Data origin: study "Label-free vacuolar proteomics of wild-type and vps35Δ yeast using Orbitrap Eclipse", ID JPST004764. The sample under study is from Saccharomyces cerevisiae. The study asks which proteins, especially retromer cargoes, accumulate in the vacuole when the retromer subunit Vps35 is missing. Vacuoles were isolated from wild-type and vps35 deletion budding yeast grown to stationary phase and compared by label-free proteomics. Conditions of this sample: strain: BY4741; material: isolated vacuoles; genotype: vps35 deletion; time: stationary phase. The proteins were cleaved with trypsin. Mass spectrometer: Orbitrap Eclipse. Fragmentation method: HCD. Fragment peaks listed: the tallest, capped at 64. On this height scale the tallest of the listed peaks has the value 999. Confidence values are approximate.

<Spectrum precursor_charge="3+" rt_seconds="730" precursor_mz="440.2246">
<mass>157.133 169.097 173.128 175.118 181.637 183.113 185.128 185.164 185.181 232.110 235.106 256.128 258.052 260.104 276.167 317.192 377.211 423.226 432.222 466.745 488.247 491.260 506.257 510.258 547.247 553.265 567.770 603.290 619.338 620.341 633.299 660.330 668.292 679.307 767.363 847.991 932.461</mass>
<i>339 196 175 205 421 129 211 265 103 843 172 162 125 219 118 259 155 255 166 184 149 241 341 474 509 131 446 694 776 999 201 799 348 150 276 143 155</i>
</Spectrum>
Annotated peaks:
175.118: y1 +R
317.192: y3 +AA
432.222: y4 +D
547.247: y5 +D
660.330: y6 +L
423.226: y7²⁺ +K(cam)
466.745: y8²⁺ +S
510.258: y9²⁺ +S
567.770: y10²⁺ +D
603.290: y11²⁺ +A
185.128: b2 +LA
157.133: a2
Ranking:
  LADSSK(cam)LDDAAR (strong, 90%)
Modified residues: carbamidomethylation on K6
Chemical formula: C53H91N17O22
Monoisotopic mass: 1317.6525 Da
Mass error: -0.4 ppm
Cleavages seen: 10 of 11
Protein: UTP--glucose-1-phosphate uridylyltransferase (UGP1, P32861)
Position in protein: 34-45
Measured neutral mass: 1317.652 Da